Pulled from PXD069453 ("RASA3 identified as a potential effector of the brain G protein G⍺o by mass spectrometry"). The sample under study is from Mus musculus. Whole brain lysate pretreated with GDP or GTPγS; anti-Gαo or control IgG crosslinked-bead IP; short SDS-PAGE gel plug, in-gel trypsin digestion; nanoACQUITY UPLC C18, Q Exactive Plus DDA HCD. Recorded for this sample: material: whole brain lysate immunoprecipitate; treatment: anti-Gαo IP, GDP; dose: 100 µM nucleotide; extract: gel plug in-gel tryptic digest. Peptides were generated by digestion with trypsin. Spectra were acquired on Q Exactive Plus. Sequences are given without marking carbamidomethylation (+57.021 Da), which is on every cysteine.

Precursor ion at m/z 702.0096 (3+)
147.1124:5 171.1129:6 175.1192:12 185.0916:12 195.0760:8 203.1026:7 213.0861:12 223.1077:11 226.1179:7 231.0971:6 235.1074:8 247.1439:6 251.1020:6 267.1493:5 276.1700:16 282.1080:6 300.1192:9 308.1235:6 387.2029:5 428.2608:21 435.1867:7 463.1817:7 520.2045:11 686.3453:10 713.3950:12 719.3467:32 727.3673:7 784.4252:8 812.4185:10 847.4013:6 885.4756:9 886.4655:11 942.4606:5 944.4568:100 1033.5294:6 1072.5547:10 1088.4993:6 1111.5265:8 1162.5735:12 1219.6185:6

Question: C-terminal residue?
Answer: Arginine [R].

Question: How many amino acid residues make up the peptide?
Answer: It contains 18 residues.

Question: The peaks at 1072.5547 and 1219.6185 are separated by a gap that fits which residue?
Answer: Gap 147.0638: phenylalanine (F), residue mass 147.0684.

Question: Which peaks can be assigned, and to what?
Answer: 175.1192 [y1 +R] | 226.1179 [y3 2+ +FE] | 719.3467 [y6 +PGN] | 847.4013 [y7 +Q] | 944.4568 [y8 +P] | 1072.5547 [y9 +K] | 1219.6185 [y10 +F] | 727.3673 [y12 2+ +SF] | 812.4185 [y14 2+ +GL] | 231.0971 [b2 +ET] | 213.0861 [b2-H2O] | 300.1192 [b3-H2O] | 463.1817 [b4-H2O] | 520.2045 [b5-H2O] | 203.1026 [a2] | 171.1129 [int(GL)] | 223.1077 [int(SY-CO)] | 235.1074 [int(SF)] | 251.1020 [int(SY)] | 276.1700 [int(FK)] | 308.1235 [int(SYG)]

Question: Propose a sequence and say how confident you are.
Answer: ETSYGLSFFKPQPGNFER - very high

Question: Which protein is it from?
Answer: Sorting and assembly machinery component 50 homolog (Samm50, Q8BGH2), residues 169 to 186.

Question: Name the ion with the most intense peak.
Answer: The peak at m/z 944.4568 is y8: the last 8 residues (PQPGNFER), charge 1+.

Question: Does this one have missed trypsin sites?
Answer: No.

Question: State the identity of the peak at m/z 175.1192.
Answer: The m/z 175.1192 peak is y1, meaning the last residue (R), charge 1+.